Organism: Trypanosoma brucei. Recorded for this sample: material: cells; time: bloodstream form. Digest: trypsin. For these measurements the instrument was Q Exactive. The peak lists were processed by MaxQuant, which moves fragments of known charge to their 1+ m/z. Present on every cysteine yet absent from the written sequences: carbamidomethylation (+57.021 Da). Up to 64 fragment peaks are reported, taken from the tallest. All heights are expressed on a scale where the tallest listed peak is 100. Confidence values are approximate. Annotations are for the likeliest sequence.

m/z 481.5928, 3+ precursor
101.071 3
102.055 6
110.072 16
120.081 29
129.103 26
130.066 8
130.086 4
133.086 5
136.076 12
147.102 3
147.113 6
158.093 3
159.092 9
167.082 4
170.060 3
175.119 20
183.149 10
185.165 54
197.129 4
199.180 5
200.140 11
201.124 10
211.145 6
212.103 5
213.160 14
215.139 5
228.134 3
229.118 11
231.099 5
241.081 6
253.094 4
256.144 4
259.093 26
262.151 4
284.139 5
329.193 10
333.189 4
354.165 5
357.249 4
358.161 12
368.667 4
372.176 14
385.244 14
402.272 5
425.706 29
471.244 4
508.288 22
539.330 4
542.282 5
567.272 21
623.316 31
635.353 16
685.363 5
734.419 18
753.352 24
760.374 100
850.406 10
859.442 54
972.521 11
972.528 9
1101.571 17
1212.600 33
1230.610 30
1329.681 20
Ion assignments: 175.119 is y1 +R, 262.151 is y2 +S, 508.288 is y4 +FV, 623.316 is y5 +D, 760.374 is y6 +H, 859.442 is y7 +V, 972.528 is y8 +I, 1101.571 is y9 +E, 1230.610 is y10 +E, 1329.681 is y11 +V, 213.160 is b2 +IV, 471.244 is b4 +EE, 158.093 is y1-NH3, 372.176 is y6-NH3++, 542.282 is y9-H2O++, 1212.600 is y10-H2O, 185.165 is a2, 201.124 is int. VE-CO, 229.118 is int. VE, 231.099 is int. EE-CO, 241.081 is int. EE-H2O, 253.094 is int. HD, 259.093 is int. EE, 358.161 is int. VEE, 102.055 is immonium E, 110.072 is immonium H, 120.081 is immonium F
Hits:
1. IVEEIVHDFVSR [near certain]
Modified residues: none
Molecular formula: C65H103N17O20
Theoretical neutral mass: 1441.7565 Da
Mass error: +0.0 ppm
Cleavages seen: 10 of 11
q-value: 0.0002
Protein match: SRP9 domain-containing protein (25N14.70, Q586L2)
Species: Trypanosoma brucei
Measured neutral mass: 1441.757 Da
Order not fixed by the main ion series: F9-V10